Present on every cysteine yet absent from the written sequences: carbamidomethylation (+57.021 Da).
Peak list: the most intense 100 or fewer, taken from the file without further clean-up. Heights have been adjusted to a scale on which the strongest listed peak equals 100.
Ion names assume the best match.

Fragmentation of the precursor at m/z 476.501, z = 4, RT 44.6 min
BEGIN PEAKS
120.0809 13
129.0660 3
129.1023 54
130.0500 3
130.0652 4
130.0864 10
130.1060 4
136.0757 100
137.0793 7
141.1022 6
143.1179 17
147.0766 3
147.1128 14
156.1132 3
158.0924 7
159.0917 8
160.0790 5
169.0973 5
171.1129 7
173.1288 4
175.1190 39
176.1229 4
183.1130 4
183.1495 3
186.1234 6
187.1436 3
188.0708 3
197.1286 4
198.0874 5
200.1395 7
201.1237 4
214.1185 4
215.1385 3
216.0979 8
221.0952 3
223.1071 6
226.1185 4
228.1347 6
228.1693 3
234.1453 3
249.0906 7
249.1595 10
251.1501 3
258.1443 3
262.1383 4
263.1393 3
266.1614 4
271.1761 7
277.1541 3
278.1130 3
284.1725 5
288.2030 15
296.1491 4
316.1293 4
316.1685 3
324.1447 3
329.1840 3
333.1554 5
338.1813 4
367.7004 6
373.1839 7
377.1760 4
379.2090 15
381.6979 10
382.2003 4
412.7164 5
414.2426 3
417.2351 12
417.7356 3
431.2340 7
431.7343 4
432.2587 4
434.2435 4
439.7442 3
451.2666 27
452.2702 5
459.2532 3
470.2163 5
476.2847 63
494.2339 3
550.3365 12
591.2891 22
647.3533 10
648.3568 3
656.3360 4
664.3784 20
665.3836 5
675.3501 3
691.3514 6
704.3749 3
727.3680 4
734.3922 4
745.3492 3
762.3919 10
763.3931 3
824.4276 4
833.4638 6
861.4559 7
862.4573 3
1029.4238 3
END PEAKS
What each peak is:
mz,ion
175.1190,y1 +R
288.2030,y2 +I
451.2666,y3 +Y
550.3365,y4 +V
664.3784,y5 +N
691.3514,b5
762.3919,b6 +A
381.6979,b6++
861.4559,b7 +V
431.2340,b7++
158.0924,y1-NH3
271.1761,y2-NH3
434.2435,y3-NH3
647.3533,y5-NH3
373.1839,b6-NH3++
734.3922,a6
833.4638,a7
136.0757,imm Y
137.0793,imm Y isotope
176.1229,y1 isotope
382.2003,b6++ isotope
431.7343,b7++ isotope
452.2702,y3 isotope
648.3568,y5-NH3 isotope
665.3836,y5 isotope
763.3931,b6 isotope
862.4573,b7 isotope
Ranking:
1. KRYNEAVQSYNVYIR: 99%
Modifications: none
Calculated mass: 1901.9748 Da
Share of listed intensity explained: 41%
Backbone bonds with an ion: 8 of 14
Source protein: LemA family protein (TDE_0955, Q73P44)
Protein positions: 155-169
Organism: Treponema denticola
Precursor neutral mass: 1901.975 Da
Residues the ladder does not order: K1-E5, Q8-Y10
Probable co-eluting peptide: M[+15.9949]TIPDGFR, 2+, precursor 476.73. Ions: b2 249.0906, y3 379.2090, y4 494.2339, y5 591.2891, y6 704.3749

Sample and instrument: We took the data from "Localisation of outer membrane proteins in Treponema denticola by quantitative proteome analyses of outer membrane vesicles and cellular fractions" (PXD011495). The sample was obtained from Treponema denticola ATCC 35405. Conditions of this sample: strain: ATCC 35405. Digestion: trypsin. What were the spectra measured on? Q Exactive.